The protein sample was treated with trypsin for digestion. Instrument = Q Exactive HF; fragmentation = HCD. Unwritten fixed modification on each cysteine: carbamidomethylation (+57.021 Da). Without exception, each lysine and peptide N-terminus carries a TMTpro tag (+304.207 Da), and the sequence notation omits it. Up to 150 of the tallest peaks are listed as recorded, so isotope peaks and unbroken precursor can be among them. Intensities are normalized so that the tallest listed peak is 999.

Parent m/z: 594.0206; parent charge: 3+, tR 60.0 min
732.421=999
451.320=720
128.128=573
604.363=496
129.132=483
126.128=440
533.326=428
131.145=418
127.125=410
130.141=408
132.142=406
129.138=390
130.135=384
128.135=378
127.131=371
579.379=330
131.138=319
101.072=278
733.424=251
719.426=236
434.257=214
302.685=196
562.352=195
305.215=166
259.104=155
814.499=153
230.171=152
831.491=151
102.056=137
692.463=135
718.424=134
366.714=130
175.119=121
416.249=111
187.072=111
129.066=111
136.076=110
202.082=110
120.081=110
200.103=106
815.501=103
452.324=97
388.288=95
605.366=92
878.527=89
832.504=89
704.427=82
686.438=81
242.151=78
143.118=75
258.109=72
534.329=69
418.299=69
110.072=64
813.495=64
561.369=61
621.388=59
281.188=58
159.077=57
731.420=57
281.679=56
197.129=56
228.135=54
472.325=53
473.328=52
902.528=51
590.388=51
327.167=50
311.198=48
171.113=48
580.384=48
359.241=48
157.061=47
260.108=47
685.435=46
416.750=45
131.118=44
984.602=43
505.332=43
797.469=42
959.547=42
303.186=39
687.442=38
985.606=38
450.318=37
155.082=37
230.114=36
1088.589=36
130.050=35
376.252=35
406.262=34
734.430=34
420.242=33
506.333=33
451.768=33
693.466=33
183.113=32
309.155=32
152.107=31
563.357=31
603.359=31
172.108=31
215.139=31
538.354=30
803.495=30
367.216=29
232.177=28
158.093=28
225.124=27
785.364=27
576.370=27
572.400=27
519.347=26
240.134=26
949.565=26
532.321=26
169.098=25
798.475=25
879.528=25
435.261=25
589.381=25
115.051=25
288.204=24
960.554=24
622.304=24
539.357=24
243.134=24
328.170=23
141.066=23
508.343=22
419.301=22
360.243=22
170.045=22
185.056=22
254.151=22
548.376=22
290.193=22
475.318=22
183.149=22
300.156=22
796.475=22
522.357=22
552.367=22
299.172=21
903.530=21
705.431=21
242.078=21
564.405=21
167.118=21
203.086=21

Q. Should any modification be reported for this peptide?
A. Modifications to report: none.

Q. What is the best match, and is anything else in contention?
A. EVAQVAGELQK
Conf.: 99%

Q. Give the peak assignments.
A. Q immonium = 101.072; E immonium = 102.056; tag reporter = 126.128; tag reporter = 127.125; tag reporter = 127.131; tag reporter = 128.128; tag reporter = 128.135; int(AG) = 129.066; tag reporter = 129.132; tag reporter = 129.138; tag reporter = 130.135; tag reporter = 130.141; tag reporter = 131.138; tag reporter = 131.145; tag reporter = 132.142; int(VA-CO) = 143.118; int(GE-CO) = 159.077; int(VA) = 171.113; int(AQ-CO) = 172.108; int(GE) = 187.072; int(AQ) = 200.103; int(EL-CO) = 215.139; int(EL-H2O) = 225.124; int(QV) = 228.135; int(LQ) = 242.151; int(EL) = 243.134; int(AGE) = 258.109; y2-NH3²⁺ = 281.679; y2²⁺ = 290.193; int(VAQ) = 299.172; int(GEL) = 300.156; cleaved tag = 305.215; a1 = 406.262; b1 = 434.257; b1 isotope = 435.261; y1 = 451.320; y1 isotope = 452.324; a2 = 505.332; b2 = 533.326; b2 isotope = 534.329; y2-H2O = 561.369; y2-NH3 = 562.352; y2-NH3 isotope = 563.357; a3 = 576.370; y2 = 579.379; y2 isotope = 580.384; b3 = 604.363; b3 isotope = 605.366; y3 = 692.463; y3 isotope = 693.466; a4 = 704.427; a4 isotope = 705.431; b4 = 732.421; b4 isotope = 733.424; b4 2nd isotope = 734.430; y4-H2O = 803.495; b5 = 831.491; y5 = 878.527; y5 isotope = 879.528; b6 = 902.528; b6 isotope = 903.530; y6 = 949.565; b7 = 959.547; b7 isotope = 960.554; b8 = 1088.589